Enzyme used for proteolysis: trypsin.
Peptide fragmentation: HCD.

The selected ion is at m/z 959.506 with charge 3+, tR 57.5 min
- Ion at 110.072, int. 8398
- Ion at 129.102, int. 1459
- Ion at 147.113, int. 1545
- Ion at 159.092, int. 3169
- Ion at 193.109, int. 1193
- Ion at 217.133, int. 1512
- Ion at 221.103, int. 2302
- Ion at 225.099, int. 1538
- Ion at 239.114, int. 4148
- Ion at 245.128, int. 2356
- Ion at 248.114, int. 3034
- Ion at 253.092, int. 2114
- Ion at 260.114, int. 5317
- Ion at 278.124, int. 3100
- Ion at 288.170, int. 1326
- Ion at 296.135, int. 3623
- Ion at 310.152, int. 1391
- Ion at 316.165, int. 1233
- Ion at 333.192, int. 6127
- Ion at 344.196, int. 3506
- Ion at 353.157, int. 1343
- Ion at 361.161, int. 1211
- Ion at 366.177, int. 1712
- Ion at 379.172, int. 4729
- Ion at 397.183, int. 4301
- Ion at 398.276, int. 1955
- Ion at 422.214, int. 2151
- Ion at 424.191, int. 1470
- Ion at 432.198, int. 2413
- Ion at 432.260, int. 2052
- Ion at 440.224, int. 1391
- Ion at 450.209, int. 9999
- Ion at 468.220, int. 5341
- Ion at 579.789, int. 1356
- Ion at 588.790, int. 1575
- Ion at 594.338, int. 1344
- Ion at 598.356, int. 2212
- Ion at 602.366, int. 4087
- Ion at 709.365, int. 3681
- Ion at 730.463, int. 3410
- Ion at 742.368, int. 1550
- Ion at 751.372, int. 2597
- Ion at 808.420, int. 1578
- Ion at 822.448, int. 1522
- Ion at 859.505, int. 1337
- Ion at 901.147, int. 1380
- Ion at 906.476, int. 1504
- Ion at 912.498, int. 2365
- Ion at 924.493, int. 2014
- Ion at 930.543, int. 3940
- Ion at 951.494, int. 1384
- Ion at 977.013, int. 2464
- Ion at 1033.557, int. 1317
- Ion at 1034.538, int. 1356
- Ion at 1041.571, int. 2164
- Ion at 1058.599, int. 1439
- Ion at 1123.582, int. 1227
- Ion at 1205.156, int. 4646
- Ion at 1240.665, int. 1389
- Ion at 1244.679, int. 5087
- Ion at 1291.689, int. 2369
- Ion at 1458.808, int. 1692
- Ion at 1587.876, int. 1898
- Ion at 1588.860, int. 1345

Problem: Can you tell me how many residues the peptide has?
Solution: Peptide length = 25 residues.

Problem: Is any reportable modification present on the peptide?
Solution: No modifications to list.

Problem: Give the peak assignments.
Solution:
y1+ 147.11
y2+ 333.19
y3+ 432.26
y5+ 602.37
y6+ 730.46
y7+ 859.51
y8+ 930.54
y9+ 1058.60
y10+ 1244.68
y12+ 1458.81
y16++ 977.01
y17++ 1033.56
y20++ 1205.16
y21++ 1240.67
b3+ 296.14
b4+ 397.18
b5+ 468.22
b9+ 924.49
b11++ 588.79
y1-H2O+ 129.10
y2-NH3+ 316.17
y9-NH3+ 1041.57
b3-H2O+ 278.12
b4-H2O+ 379.17
b5-H2O+ 450.21
b9-H2O+ 906.48
b11-H2O++ 579.79
b14-H2O++ 751.37
a5+ 440.22
int. PF-CO 217.13
int. HT-H2O 221.10
int. SH 225.10
int. HT 239.11
int. PF 245.13
int. HD 253.09
int. HTA 310.15
int. PFV 344.20
int. IHD 366.18
int. KGLV 398.28
int. PFVIH 594.34
int. PFVIHD 709.37
Imm-H 110.07
Imm-W 159.09

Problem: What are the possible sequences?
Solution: ASHTAPFVIHDIETLWQAEKGLVWK
How sure: high

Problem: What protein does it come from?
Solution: Peroxisome proliferator-activated receptor delta (PPARD, Q03181), residues 205 to 229.